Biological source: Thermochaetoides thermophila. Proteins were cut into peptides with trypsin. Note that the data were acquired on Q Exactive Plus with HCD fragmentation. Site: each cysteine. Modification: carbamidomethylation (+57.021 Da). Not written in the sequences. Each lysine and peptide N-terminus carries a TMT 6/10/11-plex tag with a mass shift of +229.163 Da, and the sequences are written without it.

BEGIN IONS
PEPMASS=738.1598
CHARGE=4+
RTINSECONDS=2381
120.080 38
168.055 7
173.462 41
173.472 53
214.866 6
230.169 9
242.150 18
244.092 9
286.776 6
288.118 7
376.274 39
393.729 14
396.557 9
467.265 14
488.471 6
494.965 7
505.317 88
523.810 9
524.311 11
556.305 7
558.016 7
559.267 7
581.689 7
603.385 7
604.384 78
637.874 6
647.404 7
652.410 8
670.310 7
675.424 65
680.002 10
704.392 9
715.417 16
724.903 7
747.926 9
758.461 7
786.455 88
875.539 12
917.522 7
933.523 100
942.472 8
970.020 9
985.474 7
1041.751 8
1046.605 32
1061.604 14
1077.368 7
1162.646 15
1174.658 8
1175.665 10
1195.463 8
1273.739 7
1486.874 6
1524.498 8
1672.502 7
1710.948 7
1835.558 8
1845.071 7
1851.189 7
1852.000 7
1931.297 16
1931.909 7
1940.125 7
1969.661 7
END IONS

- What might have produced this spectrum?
  IVTDGAFLQVDQSAITGESLAVEK
Confidence: 0.99

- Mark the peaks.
  376.274: y1 +K, 505.317: y2 +E, 604.384: y3 +V, 675.424: y4 +A, 875.539: y6 +SL, 1061.604: y8 +GE, 1162.646: y9 +T, 715.417: b5, 786.455: b6 +A, 933.523: b7 +F, 1046.605: b8 +L, 1174.658: b9 +Q, 1273.739: b10 +V, 758.461: a6, 242.150: int LQ, 244.092: int DQ, 288.118: int TGE, 120.080: immonium F, 230.169: whole tag, 1175.665: b9 M+1

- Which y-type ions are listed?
  y1, y2, y3, y4, y6, y8 and y9.

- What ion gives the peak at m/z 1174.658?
  m/z 1174.658 is identified as b9, representing the first 9 residues (IVTDGAFLQ), charge 1+.